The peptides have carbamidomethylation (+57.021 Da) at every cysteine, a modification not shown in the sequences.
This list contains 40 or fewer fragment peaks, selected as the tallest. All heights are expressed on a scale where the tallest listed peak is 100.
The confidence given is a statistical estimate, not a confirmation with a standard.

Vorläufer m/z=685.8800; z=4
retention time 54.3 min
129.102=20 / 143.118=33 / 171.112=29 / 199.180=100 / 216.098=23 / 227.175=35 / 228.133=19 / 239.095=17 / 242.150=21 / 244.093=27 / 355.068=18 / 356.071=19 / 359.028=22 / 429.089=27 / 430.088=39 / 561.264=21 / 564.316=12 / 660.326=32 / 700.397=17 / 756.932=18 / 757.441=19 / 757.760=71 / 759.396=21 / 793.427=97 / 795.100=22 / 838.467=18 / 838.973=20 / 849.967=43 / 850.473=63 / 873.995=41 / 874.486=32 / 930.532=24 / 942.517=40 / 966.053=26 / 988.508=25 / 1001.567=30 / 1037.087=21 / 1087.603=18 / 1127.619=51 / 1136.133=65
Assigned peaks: 199.180 -> a2+, 227.175 -> b2+, 228.133 -> int VGA, 756.932 -> y14++, 757.441 -> y14++ M+1, 757.760 -> y22+++, 838.467 -> y15++, 838.973 -> y15++ M+1, 873.995 -> y16++, 930.532 -> y17++, 966.053 -> y18++, 1001.567 -> y19++, 1037.087 -> y20++, 1087.603 -> y21++, 1127.619 -> y22-NH3++, 1136.133 -> y22++
Best match: IINEPTAAAIAYGLDKKVGAERN[Deamidated]VLI, high
PTMs: deamidation on N23 | Chemical formula: C123H206N32O38 | Theoretical neutral mass: 2739.5171 Da | Intensity explained: 44% | Bond coverage: 10 of 25 | Taxon: Homo sapiens | Precursor neutral mass: 2739.491 Da | Order not fixed by the main ion series: N3-E4, G13-I26

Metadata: The material is from Homo sapiens. The fragmentation method was HCD.